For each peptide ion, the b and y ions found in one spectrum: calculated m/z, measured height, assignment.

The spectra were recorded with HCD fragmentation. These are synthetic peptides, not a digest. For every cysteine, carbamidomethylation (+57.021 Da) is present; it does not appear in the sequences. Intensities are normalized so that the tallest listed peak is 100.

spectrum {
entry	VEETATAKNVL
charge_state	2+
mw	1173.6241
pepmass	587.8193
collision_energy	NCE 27
(132.102 28) (y1)
(229.118 100) (b2)
(231.170 11) (y2)
(345.213 3) (y3)
(358.161 28) (b3)
(415.716 5) (b8++)
(459.209 11) (b4)
(472.738 33) (b9++)
(473.308 15) (y4)
(473.764 4) (y9++)
(522.272 19) (b10++)
(530.246 10) (b5)
(538.285 4) (y10++)
(544.345 20) (y5)
(631.293 4) (b6)
(645.393 44) (y6)
(702.330 9) (b7)
(716.430 31) (y7)
(817.478 41) (y8)
(830.425 15) (b8)
(944.468 62) (b9)
(946.520 75) (y9)
(1043.537 28) (b10)
(1075.563 12) (y10)
}

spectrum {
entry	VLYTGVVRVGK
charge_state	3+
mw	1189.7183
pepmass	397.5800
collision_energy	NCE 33
(147.113 37) (y1)
(204.134 19) (y2)
(213.160 14) (b2)
(329.224 5) (y6++)
(357.735 11) (y7++)
(408.259 20) (y8++)
(459.304 8) (y4)
(489.790 5) (y9++)
(558.372 35) (y5)
(657.441 13) (y6)
(714.462 100) (y7)
(815.510 74) (y8)
(978.573 7) (y9)
}

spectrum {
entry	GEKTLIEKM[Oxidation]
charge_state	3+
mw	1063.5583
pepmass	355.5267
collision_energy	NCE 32
(166.053 86) (y1)
(187.071 21) (b2)
(268.641 5) (y4++)
(294.148 100) (y2)
(315.166 27) (b3)
(416.214 73) (b4)
(423.191 83) (y3)
(529.298 55) (b5)
(536.275 32) (y4)
(649.359 5) (y5)
(750.407 4) (y6)
}

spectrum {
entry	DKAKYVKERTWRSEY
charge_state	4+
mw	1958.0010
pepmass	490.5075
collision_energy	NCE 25
(182.081 14) (y1)
(222.134 2) (b4++)
(244.129 5) (b2)
(303.666 3) (b5++)
(315.166 2) (b3)
(353.200 4) (b6++)
(407.231 1) (b10+++)
(417.248 4) (b7++)
(418.879 4) (y9+++)
(443.261 5) (b4)
(451.902 4) (y10+++)
(469.258 7) (b11+++)
(499.246 2) (y7++)
(506.256 17) (y11+++)
(548.955 7) (y12+++)
(563.767 12) (y8++)
(572.634 100) (y13+++)
(606.325 3) (b5)
(615.332 3) (y14+++)
(627.815 30) (y9++)
(677.349 10) (y10++)
(758.881 10) (y11++)
}

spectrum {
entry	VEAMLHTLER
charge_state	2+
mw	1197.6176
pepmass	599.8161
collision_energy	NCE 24
(175.119 29) (y1)
(229.118 38) (b2)
(300.155 33) (b3)
(417.246 17) (y3)
(431.196 13) (b4)
(450.242 17) (y7++)
(485.761 100) (y8++)
(518.293 25) (y4)
(550.282 43) (y9++)
(655.352 52) (y5)
(768.436 40) (y6)
(899.477 23) (y7)
(970.514 38) (y8)
}

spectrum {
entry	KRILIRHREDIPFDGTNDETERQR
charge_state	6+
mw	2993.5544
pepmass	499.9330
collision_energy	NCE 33
(175.119 12) (y1)
(230.143 5) (y3++)
(285.203 1) (b2)
(294.664 2) (y4++)
(303.178 2) (y2)
(345.188 13) (y5++)
(390.782 1) (b6++)
(409.709 18) (y6++)
(439.934 100) (b10+++)
(459.279 2) (y3)
(467.223 24) (y7++)
(477.628 39) (b11+++)
(509.979 11) (b12+++)
(524.244 33) (y8++)
(559.002 18) (b13+++)
(574.768 4) (y9++)
(597.344 20) (b14+++)
(603.279 9) (y10++)
(616.352 17) (b15+++)
(650.034 2) (b16+++)
(659.397 6) (b10++)
(660.792 3) (y11++)
}